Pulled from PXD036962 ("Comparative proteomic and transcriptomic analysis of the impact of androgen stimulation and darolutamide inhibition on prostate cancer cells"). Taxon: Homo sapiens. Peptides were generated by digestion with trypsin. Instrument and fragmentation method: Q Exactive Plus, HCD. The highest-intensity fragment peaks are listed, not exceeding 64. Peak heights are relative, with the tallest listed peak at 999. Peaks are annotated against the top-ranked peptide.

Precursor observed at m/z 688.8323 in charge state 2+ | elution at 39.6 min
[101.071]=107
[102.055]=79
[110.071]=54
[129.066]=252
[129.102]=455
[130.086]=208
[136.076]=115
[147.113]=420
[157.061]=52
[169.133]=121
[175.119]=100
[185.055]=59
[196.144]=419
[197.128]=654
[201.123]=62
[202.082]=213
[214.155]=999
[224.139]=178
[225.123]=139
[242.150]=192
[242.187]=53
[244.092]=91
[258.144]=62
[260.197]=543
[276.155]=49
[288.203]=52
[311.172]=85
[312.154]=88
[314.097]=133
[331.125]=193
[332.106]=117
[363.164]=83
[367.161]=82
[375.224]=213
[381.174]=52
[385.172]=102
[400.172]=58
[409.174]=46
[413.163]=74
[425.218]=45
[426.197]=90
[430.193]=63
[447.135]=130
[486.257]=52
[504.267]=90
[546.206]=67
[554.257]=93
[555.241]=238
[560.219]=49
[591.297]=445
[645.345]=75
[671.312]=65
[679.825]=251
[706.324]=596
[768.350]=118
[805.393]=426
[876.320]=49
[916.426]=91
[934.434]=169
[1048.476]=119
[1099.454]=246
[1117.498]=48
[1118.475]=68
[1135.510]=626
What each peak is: {"147.113": "y1", "260.197": "y2", "375.224": "y3", "504.267": "y4", "591.297": "y5", "706.324": "y6", "805.393": "y7", "934.434": "y8", "1048.476": "y9", "1135.510": "y10", "242.150": "b2", "129.102": "y1-H2O", "130.086": "y1-NH3", "242.187": "y2-H2O", "486.257": "y4-H2O", "916.426": "y8-H2O", "1117.498": "y10-H2O", "1118.475": "y10-NH3", "224.139": "b2-H2O", "225.123": "b2-NH3", "311.172": "b3-H2O", "312.154": "b3-NH3", "425.218": "b4-H2O", "426.197": "b4-NH3", "554.257": "b5-H2O", "555.241": "b5-NH3", "768.350": "b7-H2O", "1099.454": "b10-H2O", "101.071": "a1", "214.155": "a2", "679.825": "prec-H2O++", "201.123": "internal-IS", "202.082": "internal-SN", "244.092": "internal-NE", "314.097": "internal-DSE-H2O", "331.125": "internal-SNE", "332.106": "internal-DSE", "430.193": "internal-SNEV", "447.135": "internal-DSED", "102.055": "Imm-E"}
Top hit: QISNEVDSEDLK [high, 99%]
Molecular formula: C56H93N15O25; Error: +2.4 ppm; Share of listed intensity explained: 75%; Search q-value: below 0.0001; Protein match: Histone-lysine N-methyltransferase 2C (KMT2C, Q8NEZ4); Protein's organism: Homo sapiens; Precursor neutral mass: 1375.650 Da; Order taken from the database: Q1-I2